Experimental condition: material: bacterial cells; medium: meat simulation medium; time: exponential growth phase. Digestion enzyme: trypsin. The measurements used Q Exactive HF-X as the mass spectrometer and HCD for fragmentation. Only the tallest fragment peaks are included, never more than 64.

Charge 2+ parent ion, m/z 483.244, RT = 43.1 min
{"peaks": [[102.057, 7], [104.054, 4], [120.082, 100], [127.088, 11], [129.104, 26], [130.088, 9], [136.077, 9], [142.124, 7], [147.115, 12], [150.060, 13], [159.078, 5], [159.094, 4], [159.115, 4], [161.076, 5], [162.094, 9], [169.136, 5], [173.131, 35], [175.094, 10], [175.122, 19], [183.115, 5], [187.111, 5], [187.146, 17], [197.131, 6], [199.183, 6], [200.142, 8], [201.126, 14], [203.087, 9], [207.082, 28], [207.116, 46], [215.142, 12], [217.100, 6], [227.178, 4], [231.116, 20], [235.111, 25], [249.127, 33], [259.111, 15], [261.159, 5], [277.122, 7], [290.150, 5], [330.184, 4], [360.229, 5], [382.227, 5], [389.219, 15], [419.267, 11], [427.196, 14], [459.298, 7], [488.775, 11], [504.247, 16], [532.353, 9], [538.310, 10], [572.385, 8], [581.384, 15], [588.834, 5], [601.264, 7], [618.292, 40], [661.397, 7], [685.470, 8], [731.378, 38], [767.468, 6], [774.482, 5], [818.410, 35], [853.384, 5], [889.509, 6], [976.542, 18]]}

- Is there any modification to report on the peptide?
  No modification to report.

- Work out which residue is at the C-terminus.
  Residue: arginine (R).

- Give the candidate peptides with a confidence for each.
  FSLNDVDR
Confidence: 99%
Other candidates: none

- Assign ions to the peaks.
  120.082: imm(F); 173.131: internal-SL-CO; 175.122: y1; 183.115: internal-SL-H2O; 201.126: internal-SL; 207.116: a2; 217.100: b2-H2O; 235.111: b2; 290.150: y2; 330.184: b3-H2O; 389.219: y3; 504.247: y4; 601.264: y5-NH3; 618.292: y5; 731.378: y6; 818.410: y7

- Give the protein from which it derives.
  MerR family transcriptional regulator (KII88_01015, A0AB35FWP3, Leuconostoc gelidum), residues 50 to 57; it is shared, with other genes numbering 1.

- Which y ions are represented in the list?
  y1, y2, y3, y4, y5, y6 and y7.

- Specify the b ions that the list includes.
  b2.

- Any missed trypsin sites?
  None present.